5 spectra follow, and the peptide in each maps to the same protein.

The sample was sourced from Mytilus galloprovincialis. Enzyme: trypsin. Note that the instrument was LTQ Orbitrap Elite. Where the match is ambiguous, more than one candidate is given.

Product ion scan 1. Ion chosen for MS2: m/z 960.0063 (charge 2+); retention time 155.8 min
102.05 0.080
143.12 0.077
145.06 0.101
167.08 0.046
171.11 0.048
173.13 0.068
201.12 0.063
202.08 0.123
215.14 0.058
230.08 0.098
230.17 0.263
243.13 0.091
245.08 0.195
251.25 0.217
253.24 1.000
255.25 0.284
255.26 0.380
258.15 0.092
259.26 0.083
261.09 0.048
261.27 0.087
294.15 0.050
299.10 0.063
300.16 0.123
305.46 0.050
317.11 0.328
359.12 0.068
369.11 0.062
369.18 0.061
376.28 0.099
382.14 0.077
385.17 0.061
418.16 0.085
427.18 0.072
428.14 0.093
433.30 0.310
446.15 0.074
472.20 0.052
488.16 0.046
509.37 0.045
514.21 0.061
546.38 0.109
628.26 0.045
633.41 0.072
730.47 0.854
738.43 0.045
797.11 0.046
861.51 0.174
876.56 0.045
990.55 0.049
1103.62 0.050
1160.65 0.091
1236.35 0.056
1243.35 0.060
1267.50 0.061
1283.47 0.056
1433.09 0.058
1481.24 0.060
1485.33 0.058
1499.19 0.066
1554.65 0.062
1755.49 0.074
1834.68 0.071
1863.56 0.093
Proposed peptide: SGGDELSLGLEMPSLGK[TMT6plex] (high, 99%)
Peak assignments: 102.05 [Imm-E], 145.06 [b2], 202.08 [b3], 230.08 [int. GGD], 230.17 [tag ion], 258.15 [int. SLG], 299.10 [b4-H2O], 300.16 [int. GLE], 317.11 [b4], 359.12 [int. GGDE], 376.28 [y1], 418.16 [a5], 428.14 [b5-H2O], 433.30 [y2], 446.15 [b5], 546.38 [y3], 628.26 [b7-H2O], 633.41 [y4], 730.47 [y5], 861.51 [y6], 990.55 [y7], 1103.62 [y8], 1160.65 [y9]

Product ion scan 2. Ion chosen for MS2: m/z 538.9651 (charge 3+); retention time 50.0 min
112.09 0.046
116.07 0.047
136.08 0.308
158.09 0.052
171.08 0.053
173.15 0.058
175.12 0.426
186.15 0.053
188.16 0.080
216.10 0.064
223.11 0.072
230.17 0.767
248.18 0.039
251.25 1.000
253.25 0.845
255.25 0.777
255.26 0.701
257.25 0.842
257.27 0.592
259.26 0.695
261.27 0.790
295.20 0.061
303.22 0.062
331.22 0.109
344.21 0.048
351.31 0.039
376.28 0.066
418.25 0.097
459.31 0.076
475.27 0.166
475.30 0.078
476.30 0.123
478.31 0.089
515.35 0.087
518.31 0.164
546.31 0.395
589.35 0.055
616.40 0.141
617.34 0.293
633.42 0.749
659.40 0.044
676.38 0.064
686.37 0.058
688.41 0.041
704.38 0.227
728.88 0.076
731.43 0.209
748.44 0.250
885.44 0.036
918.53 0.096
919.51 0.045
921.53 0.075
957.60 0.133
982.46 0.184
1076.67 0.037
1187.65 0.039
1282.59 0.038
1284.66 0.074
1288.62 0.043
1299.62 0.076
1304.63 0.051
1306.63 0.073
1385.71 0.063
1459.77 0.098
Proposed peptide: [TMT6plex]-TSGAASYN[Deamidated]TK[TMT6plex]R (high, 99%)
Peak assignments: 112.09 [Imm-R-NH3], 136.08 [Imm-Y], 158.09 [y1-NH3], 175.12 [y1], 216.10 [int. SGA], 230.17 [tag ion], 303.22 [a1], 331.22 [b1], 418.25 [b2], 475.27 [b3], 515.35 [y2-NH3], 518.31 [a4], 546.31 [b4], 589.35 [a5], 616.40 [y3-NH3], 617.34 [b5], 633.42 [y3], 676.38 [a6], 686.37 [b6-H2O], 704.38 [b6], 731.43 [y4-NH3], 748.44 [y4], 982.46 [b8], 1284.66 [y10]

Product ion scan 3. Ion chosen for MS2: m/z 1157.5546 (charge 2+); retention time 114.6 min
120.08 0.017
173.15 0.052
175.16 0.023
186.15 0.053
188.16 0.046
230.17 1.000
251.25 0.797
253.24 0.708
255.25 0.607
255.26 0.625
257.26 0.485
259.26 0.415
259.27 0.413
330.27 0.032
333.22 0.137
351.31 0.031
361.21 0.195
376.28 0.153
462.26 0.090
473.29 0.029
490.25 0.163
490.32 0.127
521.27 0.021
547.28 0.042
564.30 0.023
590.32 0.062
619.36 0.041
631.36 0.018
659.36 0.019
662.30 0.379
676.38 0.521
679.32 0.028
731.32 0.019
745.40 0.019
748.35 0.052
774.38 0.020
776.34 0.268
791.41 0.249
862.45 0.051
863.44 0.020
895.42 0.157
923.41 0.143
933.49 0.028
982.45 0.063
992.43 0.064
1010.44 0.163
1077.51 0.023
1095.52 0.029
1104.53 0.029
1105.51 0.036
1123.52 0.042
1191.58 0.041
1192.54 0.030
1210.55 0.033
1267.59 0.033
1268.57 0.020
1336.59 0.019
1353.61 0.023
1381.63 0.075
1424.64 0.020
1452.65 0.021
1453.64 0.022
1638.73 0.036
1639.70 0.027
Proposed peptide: [TMT6plex]-MEGDNFSLSGNAAN[Deamidated]GENK[TMT6plex] (high, 99%)
Peak assignments: 120.08 [Imm-F], 230.17 [tag ion], 333.22 [a1], 361.21 [b1], 376.28 [y1], 462.26 [a2], 473.29 [y2-NH3], 490.25 [b2], 490.32 [y2], 547.28 [b3], 619.36 [y3], 659.36 [y4-NH3], 662.30 [b4], 676.38 [y4], 748.35 [a5], 774.38 [y5-NH3], 776.34 [b5], 791.41 [y5], 862.45 [y6], 895.42 [a6], 923.41 [b6], 933.49 [y7], 982.45 [a7], 992.43 [b7-H2O], 1010.44 [b7], 1105.51 [b8-H2O], 1123.52 [b8], 1191.58 [y10], 1192.54 [b9-H2O], 1210.55 [b9], 1267.59 [b10], 1381.63 [b11], 1638.73 [b14]

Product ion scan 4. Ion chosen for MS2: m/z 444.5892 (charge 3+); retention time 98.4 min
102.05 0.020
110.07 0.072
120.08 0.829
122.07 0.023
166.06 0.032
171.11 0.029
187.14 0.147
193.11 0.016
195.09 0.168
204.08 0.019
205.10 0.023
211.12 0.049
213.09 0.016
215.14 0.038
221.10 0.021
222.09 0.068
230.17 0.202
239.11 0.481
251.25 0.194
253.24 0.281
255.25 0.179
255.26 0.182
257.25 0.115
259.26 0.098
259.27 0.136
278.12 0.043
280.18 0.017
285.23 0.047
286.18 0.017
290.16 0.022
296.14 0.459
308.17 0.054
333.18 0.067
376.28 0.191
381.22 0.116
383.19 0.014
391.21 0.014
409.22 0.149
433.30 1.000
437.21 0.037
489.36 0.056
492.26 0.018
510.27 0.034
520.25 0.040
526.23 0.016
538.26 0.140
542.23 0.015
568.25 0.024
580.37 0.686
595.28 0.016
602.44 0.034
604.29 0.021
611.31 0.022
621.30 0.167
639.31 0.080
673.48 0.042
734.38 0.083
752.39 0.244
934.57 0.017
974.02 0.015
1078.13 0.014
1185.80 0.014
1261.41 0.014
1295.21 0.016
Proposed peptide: THGIETIFGK[TMT6plex] (high, 99%)
Peak assignments: 102.05 [Imm-E], 110.07 [Imm-H], 120.08 [Imm-F], 171.11 [int. GI], 187.14 [int. TI-CO], 195.09 [int. HG], 211.12 [a2], 215.14 [int. TI], 221.10 [b2-H2O], 230.17 [tag ion], 239.11 [b2], 278.12 [b3-H2O], 296.14 [b3], 308.17 [int. HGI], 376.28 [y1], 381.22 [a4], 391.21 [b4-H2O], 409.22 [b4], 433.30 [y2], 437.21 [int. HGIE], 510.27 [a5], 520.25 [b5-H2O], 538.26 [b5], 580.37 [y3], 611.31 [a6], 621.30 [b6-H2O], 639.31 [b6], 734.38 [b7-H2O], 752.39 [b7]

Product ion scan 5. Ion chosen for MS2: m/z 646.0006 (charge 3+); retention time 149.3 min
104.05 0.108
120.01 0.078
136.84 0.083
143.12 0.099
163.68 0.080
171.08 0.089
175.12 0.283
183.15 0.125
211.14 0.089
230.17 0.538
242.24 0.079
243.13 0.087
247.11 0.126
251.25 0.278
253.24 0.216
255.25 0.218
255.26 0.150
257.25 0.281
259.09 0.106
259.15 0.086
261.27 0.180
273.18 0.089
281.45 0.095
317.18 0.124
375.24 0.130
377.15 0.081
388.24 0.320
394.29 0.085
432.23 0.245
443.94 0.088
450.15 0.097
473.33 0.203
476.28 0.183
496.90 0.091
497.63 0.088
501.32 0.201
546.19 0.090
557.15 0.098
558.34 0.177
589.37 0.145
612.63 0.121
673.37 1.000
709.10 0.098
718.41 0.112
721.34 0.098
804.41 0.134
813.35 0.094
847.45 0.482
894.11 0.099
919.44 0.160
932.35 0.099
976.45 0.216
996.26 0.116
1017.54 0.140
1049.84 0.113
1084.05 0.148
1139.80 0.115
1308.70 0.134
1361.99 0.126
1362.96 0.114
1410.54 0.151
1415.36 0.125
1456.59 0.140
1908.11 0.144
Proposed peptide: [TMT6plex]-ASIGN[Deamidated]MN[Deamidated]GIEEITTVR (high, 99%)
Peak assignments: 104.05 [Imm-M], 175.12 [y1], 230.17 [tag ion], 375.24 [y3], 388.24 [b2], 473.33 [a3], 476.28 [y4], 501.32 [b3], 558.34 [b4], 589.37 [y5], 673.37 [b5], 718.41 [y6], 804.41 [b6], 847.45 [y7], 919.44 [b7], 976.45 [b8]

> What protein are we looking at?
VWFD domain-containing protein (MGAL_10B092382A, A0A8B6HNF8).